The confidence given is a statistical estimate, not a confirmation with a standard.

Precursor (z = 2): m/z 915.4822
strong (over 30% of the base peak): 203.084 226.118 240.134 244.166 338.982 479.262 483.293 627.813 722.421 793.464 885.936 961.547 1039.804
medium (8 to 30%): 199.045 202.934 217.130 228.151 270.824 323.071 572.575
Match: AMTPQPTAAPAAPAAPAAPK [90%]
Mods: none; Chemical formula: C81H132N22O24S; Monoisotopic mass: 1828.9506 Da; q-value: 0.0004; From protein: Chlorosome envelope protein H (csmH, H2VFJ1); Location: 187-206; Taxon: Chlorobaculum tepidum; Neutral mass: 1828.950 Da
Ions assigned: 203.08 b2, 240.13 AAP internal, 244.17 y2, 479.26 PAAPAA internal, 483.29 y5, 722.42 y8, 793.46 y9, 961.55 y11

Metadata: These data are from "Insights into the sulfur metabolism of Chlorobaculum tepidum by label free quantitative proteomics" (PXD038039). The analysed material came from Chlorobaculum tepidum TLS. Recorded for this sample: material: extracellular sulfur globules; time: 40 hours post incubation. The proteins had been digested by trypsin. The fragmentation method was HCD.